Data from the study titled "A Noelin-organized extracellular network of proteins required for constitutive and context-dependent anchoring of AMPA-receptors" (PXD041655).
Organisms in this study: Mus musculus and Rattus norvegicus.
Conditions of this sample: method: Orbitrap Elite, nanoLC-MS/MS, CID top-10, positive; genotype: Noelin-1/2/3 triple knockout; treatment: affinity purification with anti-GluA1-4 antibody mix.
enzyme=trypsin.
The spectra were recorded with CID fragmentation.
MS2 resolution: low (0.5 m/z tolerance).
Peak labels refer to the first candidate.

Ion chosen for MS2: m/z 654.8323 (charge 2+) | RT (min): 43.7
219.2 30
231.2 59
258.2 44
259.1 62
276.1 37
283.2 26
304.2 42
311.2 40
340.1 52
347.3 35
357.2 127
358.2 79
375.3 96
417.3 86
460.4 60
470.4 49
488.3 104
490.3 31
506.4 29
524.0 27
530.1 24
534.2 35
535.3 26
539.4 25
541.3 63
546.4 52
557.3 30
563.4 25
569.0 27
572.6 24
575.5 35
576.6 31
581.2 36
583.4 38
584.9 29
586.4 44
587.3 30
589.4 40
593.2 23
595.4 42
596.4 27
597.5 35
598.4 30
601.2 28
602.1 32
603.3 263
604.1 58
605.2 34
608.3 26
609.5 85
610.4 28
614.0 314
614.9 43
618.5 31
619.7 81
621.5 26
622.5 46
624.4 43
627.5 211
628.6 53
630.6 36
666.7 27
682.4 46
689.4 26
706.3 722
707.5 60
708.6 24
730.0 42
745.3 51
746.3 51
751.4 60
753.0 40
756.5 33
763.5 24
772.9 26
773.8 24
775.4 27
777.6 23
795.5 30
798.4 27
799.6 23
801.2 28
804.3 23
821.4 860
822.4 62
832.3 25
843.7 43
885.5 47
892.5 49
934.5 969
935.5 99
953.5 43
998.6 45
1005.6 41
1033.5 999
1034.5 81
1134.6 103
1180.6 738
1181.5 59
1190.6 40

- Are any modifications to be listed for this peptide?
  Yes, it is modified: carbamidomethylation on C6.

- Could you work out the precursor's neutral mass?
  Using (m/z − 1.00728) × 2, the mass is 1307.650 Da.

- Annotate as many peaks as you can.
  304.2,y2 +ER
417.3,y3 +I
546.4,y4 +E
706.3,y5 +C[+57.0215]
821.4,y6 +D
934.5,y7 +I
1033.5,y8 +V
1180.6,y9 +F
375.3,b3 +KFV
488.3,b4 +I
603.3,b5 +D
892.5,b7 +C[+57.0215]E
1134.6,b9 +IE
258.2,b2-H2O
259.1,b2-NH3
357.2,b3-H2O
470.4,b4-H2O
586.4,b5-NH3
347.3,a3
460.4,a4
604.1,b5 iso1
707.5,y5 iso1
822.4,y6 iso1
935.5,y7 iso1
1034.5,y8 iso1
1181.5,y9 iso1

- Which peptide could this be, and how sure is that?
  - KFVIDC[+57.0215]EIER [secure, 99%]

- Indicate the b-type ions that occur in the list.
  b3, b4, b5, b7 and b9.

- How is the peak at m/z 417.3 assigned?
  The m/z 417.3 peak is y3, meaning the last 3 residues (IER), charge 1+.

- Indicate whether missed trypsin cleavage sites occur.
  1, located after K1.